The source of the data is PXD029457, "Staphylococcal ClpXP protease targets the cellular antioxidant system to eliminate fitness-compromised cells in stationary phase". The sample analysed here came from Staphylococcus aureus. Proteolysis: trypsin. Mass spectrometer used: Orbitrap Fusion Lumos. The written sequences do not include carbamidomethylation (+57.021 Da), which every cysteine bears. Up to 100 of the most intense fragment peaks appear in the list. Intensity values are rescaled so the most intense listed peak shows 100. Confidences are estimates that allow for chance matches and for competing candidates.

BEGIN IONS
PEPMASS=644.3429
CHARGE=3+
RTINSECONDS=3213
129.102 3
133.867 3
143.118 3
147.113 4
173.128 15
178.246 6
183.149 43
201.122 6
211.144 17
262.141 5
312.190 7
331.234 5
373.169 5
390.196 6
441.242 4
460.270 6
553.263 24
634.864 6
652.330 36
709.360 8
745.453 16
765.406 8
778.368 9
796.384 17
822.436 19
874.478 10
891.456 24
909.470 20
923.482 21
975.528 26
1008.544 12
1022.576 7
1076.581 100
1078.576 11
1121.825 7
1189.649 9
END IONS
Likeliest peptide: TVIEHESLVTGIVYQDK (0.99)
PTMs: none
Calculated mass: 1930.0048 Da
Error: +1.1 ppm
Cleavages seen: 12 of 16
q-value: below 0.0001
Order not shown by the fragments: T1-V2, I3-E6
Labelled peaks: 147.113 is y1; 262.141 is y2; 390.196 is y3; 553.263 is y4; 652.330 is y5; 765.406 is y6; 822.436 is y7; 923.482 is y8; 201.122 is b2; 709.360 is b6; 796.384 is b7; 909.470 is b8; 1008.544 is b9; 129.102 is y1-H2O; 373.169 is y3-NH3; 778.368 is b7-H2O; 891.456 is b8-H2O; 173.128 is a2